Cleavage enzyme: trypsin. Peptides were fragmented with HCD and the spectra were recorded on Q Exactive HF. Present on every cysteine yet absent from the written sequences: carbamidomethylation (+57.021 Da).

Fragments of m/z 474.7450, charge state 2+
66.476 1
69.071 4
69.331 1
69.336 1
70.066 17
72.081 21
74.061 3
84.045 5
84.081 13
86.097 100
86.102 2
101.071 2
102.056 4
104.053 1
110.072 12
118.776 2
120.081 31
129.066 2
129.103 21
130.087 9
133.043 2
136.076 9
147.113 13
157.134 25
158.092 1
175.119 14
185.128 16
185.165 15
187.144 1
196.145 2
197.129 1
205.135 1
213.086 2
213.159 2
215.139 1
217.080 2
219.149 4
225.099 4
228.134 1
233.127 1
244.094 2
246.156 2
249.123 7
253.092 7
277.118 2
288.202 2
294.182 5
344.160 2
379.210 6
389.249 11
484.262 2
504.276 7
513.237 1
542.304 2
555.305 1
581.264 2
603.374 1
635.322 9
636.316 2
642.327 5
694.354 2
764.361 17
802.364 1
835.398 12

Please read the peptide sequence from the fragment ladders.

The precursor at m/z 474.7450 with charge 2+ has a neutral mass of 947.475 Da.

y series read C-terminus first; origin at water plus a proton (19.018):
y1 175.119: +156.101 = R
y2 288.202: +113.083 = L/I
y3 389.249: +101.047 = T
y4 504.276: +115.027 = D
y5 635.322: +131.046 = M
y6 764.361: +129.039 = E
y7 835.398: +71.037 = A
From the end of the y ladder to the whole peptide (MH+): 113.08 = L/I

IAEMDTIR matches; calculated mass 947.475 Da. The ladders do not distinguish L from I.

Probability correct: 0.99
Peaks accounted for:
ion	m/z
imm L/I	86.097
a2	157.134
y6	764.361
b2	185.128
y1	175.119
y7	835.398
y3	389.249
y5	635.322
y4	504.276
imm E-H2O	84.045
imm E	102.056
imm T	74.061
y2	288.202
int. DT	217.080
int. TI-CO	187.144
y1-NH3	158.092
int. TI-H2O	197.129
imm M	104.053
int. TI	215.139